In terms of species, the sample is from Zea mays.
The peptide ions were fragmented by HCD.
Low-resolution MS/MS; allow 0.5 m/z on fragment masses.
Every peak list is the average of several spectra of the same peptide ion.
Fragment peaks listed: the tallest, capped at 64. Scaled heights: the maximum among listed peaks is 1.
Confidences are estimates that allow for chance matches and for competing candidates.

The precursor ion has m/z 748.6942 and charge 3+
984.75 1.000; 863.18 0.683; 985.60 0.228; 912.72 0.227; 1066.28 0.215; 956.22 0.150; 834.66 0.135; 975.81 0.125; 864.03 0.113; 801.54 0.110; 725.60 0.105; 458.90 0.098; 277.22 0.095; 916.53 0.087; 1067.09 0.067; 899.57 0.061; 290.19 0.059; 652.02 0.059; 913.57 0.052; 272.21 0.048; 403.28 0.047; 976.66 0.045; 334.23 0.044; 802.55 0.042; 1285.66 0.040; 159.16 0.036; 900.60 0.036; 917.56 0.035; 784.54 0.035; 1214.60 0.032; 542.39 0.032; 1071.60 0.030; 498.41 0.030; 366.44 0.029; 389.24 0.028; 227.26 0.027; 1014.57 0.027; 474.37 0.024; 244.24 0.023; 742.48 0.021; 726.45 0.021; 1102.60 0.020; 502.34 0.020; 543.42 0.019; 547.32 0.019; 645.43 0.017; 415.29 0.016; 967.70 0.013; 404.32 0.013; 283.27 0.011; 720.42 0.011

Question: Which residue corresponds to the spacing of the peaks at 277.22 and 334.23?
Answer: The interval measures 57.01 and matches glycine (G), residue mass 57.02.

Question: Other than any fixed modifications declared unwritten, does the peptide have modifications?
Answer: No, none to report.

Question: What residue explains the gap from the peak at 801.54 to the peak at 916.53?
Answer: The peaks are 114.99 apart, matching aspartate (D) with residue mass 115.03.

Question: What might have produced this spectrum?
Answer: LYGSVGFAFAEADDEINNRR (near certain)

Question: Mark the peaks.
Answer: 801.54 y6, 916.53 y7, 458.90 y7++, 1102.60 y9, 652.02 y11++, 725.60 y12++, 863.18 y15++, 912.72 y16++, 956.22 y17++, 984.75 y18++, 1066.28 y19++, 277.22 b2, 334.23 b3, 542.39 y4-NH3, 784.54 y6-NH3, 899.57 y7-NH3, 1014.57 y8-NH3, 1214.60 y10-NH3, 1285.66 y11-NH3, 975.81 y18-H2O++, 403.28 b4-H2O, 498.41 b10-H2O++, 834.66 y14++ or b16-H2O++, 404.32 b4-H2O isotope, 802.55 y6 isotope, 917.56 y7 isotope

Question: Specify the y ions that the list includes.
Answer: y6, y7, y9, y11, y12, y15, y16, y17, y18 and y19.

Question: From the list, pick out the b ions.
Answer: b2 and b3.

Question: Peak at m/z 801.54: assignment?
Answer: At m/z 801.54 the ion is y6, which denotes the last 6 residues (EINNRR), charge 1+.